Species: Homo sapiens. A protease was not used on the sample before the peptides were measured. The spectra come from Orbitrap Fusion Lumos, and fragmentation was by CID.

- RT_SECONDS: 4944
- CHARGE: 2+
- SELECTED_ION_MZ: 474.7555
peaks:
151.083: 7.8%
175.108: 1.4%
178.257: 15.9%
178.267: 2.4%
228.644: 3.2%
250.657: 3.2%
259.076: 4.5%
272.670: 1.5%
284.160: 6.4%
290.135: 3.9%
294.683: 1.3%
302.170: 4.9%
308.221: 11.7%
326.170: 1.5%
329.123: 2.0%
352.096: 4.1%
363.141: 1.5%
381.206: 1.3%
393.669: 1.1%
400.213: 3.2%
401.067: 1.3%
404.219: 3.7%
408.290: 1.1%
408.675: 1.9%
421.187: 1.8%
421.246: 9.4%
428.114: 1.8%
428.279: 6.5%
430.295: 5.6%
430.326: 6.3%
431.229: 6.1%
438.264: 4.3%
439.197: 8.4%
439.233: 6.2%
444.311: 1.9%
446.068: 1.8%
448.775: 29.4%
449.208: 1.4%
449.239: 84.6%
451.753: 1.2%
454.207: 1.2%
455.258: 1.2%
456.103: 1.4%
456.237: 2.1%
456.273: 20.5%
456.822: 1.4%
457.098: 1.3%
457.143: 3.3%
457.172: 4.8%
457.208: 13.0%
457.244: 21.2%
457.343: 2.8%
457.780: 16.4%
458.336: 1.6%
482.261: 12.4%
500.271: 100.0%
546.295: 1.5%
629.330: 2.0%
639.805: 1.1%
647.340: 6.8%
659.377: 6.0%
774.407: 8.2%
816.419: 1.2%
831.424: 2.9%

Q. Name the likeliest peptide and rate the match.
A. STIFPLDGV, 0.99

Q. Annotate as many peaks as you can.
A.
y2: 175.11
b3-H2O: 284.16
y3: 290.14
b3: 302.17
internal PLD: 326.17
a4: 421.25
b4-H2O: 431.23
b4: 449.24
y5-H2O: 482.26
y5: 500.27
b5: 546.30
y6-H2O: 629.33
y6: 647.34
b6: 659.38
b7: 774.41
b8: 831.42

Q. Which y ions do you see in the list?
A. y2, y3, y5 and y6.

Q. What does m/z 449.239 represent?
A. The identity of the m/z 449.239 peak is b4: the first 4 residues (STIF), charge 1+.

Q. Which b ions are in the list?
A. b3, b4, b5, b6, b7 and b8.